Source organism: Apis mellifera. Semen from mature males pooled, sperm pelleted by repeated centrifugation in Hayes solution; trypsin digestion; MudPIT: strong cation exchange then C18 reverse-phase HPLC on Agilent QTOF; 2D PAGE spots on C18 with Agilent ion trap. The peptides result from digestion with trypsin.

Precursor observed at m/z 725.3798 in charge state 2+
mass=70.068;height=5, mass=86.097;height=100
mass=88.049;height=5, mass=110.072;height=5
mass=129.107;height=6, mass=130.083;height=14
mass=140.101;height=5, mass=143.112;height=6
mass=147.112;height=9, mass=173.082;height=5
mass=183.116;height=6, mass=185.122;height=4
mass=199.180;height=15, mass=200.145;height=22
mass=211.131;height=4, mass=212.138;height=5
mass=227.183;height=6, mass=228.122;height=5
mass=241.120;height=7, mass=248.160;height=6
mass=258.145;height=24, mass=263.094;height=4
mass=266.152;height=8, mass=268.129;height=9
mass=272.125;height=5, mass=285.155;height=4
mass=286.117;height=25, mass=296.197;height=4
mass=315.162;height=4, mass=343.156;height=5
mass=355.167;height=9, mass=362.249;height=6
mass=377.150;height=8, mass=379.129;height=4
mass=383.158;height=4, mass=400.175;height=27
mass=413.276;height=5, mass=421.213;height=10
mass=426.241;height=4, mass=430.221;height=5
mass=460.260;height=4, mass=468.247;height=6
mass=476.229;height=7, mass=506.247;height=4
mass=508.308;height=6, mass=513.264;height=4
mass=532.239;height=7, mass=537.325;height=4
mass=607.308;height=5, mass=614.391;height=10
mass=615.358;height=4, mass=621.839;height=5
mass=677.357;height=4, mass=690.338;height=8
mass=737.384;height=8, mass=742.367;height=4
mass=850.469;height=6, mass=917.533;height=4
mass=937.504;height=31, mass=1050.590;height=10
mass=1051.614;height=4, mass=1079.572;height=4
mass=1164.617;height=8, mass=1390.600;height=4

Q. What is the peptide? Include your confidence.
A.
1) DGINISINDFITK (99%)

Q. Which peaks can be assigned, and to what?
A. 86.10 Imm-L/I | 937.50 y8 | 400.18 b4 | 258.15 a3 | 130.08 y1-NH3 | 1050.59 y9 | 147.11 y1 | 268.13 b3-H2O | 737.38 y6 | 1164.62 y10 | 377.15 internal NDF | 850.47 y7 | 508.31 y4 | 248.16 y2 | 343.16 internal IND | 513.26 b5 | 315.16 internal NIS | 285.16 internal GIN | 383.16 b4-NH3 | 460.26 y8-H2O 2+

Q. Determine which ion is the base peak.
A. m/z: 86.097 | Ion: Imm-L/I | Description: the immonium ion of leucine or isoleucine